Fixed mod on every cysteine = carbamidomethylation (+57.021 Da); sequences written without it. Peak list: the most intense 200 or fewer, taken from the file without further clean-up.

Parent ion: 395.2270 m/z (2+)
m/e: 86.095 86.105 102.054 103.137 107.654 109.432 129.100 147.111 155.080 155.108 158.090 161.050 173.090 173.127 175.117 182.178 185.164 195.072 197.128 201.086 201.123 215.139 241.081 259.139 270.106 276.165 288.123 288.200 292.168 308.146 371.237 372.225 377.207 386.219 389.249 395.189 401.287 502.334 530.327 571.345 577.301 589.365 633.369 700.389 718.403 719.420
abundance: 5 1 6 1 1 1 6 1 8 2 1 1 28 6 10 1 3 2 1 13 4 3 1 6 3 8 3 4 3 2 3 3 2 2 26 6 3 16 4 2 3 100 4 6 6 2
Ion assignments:
L/I immonium 86.095
E immonium 102.054
y1-NH3 158.090
a2 173.090
internal-SL-CO 173.127
y1 175.117
internal-LT-H2O 197.128
b2 201.086
internal-SL 201.123
internal-LT 215.139
y2-NH3 259.139
b3-H2O 270.106
y2 276.165
b3 288.123
y3-H2O 371.237
y3-NH3 372.225
precursor-H2O++ 386.219
y3 389.249
y4 502.334
y5-H2O 571.345
y5 589.365
y6-H2O 700.389
y6 718.403
Ranking:
1. AESLLTR, probability 99%
PTMs: none
Elemental formula: C33H60N10O12
Monoisotopic mass: 788.4392 Da
Share of listed intensity explained: 82%
Bonds covered: 6 of 6
Organism: Drosophila melanogaster
Observed mass: 788.439 Da

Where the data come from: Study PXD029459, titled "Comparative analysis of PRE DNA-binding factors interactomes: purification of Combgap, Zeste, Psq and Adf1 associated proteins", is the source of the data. Source species: Drosophila melanogaster. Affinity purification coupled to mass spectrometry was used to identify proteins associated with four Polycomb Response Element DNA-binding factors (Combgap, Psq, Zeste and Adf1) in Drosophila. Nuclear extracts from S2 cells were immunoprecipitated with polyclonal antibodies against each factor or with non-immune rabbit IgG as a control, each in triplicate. Sample conditions: strain: S2 cells; material: nuclear extract; extract: immunoprecipitation eluate. The sample was digested using trypsin. These spectra were measured on Orbitrap Fusion Lumos.